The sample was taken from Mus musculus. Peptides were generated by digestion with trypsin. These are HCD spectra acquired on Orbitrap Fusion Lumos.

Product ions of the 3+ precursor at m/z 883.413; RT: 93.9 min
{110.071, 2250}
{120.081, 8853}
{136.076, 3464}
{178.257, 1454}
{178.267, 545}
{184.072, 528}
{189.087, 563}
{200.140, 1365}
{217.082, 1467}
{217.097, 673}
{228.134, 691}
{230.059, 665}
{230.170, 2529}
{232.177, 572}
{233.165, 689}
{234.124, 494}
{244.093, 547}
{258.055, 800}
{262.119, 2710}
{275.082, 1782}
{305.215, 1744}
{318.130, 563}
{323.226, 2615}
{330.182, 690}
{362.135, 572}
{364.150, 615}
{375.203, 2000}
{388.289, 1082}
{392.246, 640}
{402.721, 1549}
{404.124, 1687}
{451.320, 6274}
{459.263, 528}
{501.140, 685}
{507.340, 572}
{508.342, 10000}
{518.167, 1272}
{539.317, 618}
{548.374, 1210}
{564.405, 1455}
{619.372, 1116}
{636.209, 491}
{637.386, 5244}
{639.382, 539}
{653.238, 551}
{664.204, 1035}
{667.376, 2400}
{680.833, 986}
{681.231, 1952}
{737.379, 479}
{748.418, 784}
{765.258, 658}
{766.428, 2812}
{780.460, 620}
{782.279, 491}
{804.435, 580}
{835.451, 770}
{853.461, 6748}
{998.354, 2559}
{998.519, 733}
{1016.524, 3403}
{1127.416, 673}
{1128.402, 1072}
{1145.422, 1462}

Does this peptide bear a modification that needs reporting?
Yes, carbamidomethylation on C1 and a TMTpro tag on K19.

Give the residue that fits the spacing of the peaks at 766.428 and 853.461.
With a residue mass of 87.032, serine (S) matches the gap of 87.033.

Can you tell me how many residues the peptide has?
It has 19 residues.

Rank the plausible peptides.
C[Carbamidomethyl]NENYTTDFIFNLYSEEGK[TMTpro]
Probability: 0.99

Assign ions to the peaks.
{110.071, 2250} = unassigned
{120.081, 8853} = imm. F
{136.076, 3464} = imm. Y
{178.257, 1454} = unassigned
{178.267, 545} = unassigned
{184.072, 528} = unassigned
{189.087, 563} = TD-CO internal
{200.140, 1365} = NL-CO internal
{217.082, 1467} = TD internal
{217.097, 673} = unassigned
{228.134, 691} = NL internal
{230.059, 665} = unassigned
{230.170, 2529} = unassigned
{232.177, 572} = unassigned
{233.165, 689} = unassigned
{234.124, 494} = FN-CO internal
{244.093, 547} = NE internal
{258.055, 800} = b2-NH3
{262.119, 2710} = FN internal
{275.082, 1782} = b2
{305.215, 1744} = intact tag
{318.130, 563} = TTD internal
{323.226, 2615} = unassigned
{330.182, 690} = unassigned
{362.135, 572} = unassigned
{364.150, 615} = TDF internal
{375.203, 2000} = y4-NH3²⁺
{388.289, 1082} = unassigned
{392.246, 640} = unassigned
{402.721, 1549} = unassigned
{404.124, 1687} = b3
{451.320, 6274} = y1
{459.263, 528} = unassigned
{501.140, 685} = b4-NH3
{507.340, 572} = unassigned
{508.342, 10000} = y2
{518.167, 1272} = b4
{539.317, 618} = unassigned
{548.374, 1210} = unassigned
{564.405, 1455} = unassigned
{619.372, 1116} = y3-H2O
{636.209, 491} = unassigned
{637.386, 5244} = y3
{639.382, 539} = unassigned
{653.238, 551} = a5
{664.204, 1035} = b5-NH3
{667.376, 2400} = unassigned
{680.833, 986} = unassigned
{681.231, 1952} = b5
{737.379, 479} = unassigned
{748.418, 784} = y4-H2O
{765.258, 658} = b6-NH3
{766.428, 2812} = y4
{780.460, 620} = unassigned
{782.279, 491} = b6
{804.435, 580} = unassigned
{835.451, 770} = y5-H2O
{853.461, 6748} = y5
{998.354, 2559} = b8
{998.519, 733} = y6-H2O
{1016.524, 3403} = y6
{1127.416, 673} = b9-H2O
{1128.402, 1072} = b9-NH3
{1145.422, 1462} = b9

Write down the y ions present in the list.
y1, y2, y3, y4, y5 and y6.

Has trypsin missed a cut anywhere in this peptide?
Zero.